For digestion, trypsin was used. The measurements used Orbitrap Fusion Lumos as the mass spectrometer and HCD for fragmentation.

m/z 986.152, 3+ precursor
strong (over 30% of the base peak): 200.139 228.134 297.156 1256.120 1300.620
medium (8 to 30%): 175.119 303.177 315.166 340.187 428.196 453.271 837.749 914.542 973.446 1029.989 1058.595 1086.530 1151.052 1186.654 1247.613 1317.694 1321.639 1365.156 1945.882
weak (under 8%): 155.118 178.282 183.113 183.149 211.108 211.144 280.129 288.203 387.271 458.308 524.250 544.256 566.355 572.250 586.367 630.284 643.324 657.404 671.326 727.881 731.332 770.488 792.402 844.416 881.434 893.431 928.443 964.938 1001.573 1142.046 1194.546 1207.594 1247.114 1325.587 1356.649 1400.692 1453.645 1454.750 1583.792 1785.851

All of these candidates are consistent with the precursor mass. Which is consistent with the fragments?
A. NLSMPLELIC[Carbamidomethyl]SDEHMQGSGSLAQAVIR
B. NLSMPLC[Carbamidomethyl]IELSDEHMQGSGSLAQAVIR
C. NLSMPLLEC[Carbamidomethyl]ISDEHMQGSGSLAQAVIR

Best fit: A
A count of matched b and y ions gives 29 for A, 25 for B and 26 for C.

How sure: near certain
Assignments: y1 = 175.119; y2 = 288.203; y3 = 387.271; y4 = 458.308; y5 = 586.367; y6 = 657.404; y7 = 770.488; y9 = 914.542; y10 = 1001.573; y11 = 1058.595; y12 = 1186.654; y13 = 1317.694; y14 = 1454.750; y14 2+ = 727.881; y15 = 1583.792; y15 2+ = 792.402; y17 = 1785.851; y17 2+ = 893.431; y18 = 1945.882; y18 2+ = 973.446; y19 2+ = 1029.989; y20 2+ = 1086.530; y21 2+ = 1151.052; y22 2+ = 1207.594; y23 2+ = 1256.120; y24 2+ = 1321.639; y24 3+ = 881.434; y25 2+ = 1365.156; b2 = 228.134; b3 = 315.166; y18-NH3 2+ = 964.938; y21-H2O 2+ = 1142.046; y23-H2O 2+ = 1247.114; y23-NH3 2+ = 1247.613; y25-NH3 2+ = 1356.649; b2-NH3 = 211.108; b3-H2O = 297.156; b4-H2O = 428.196; a2 = 200.139; internal PL-CO = 183.149; internal PL = 211.144; internal PLE = 340.187; internal PLEL = 453.271; internal PLELI = 566.355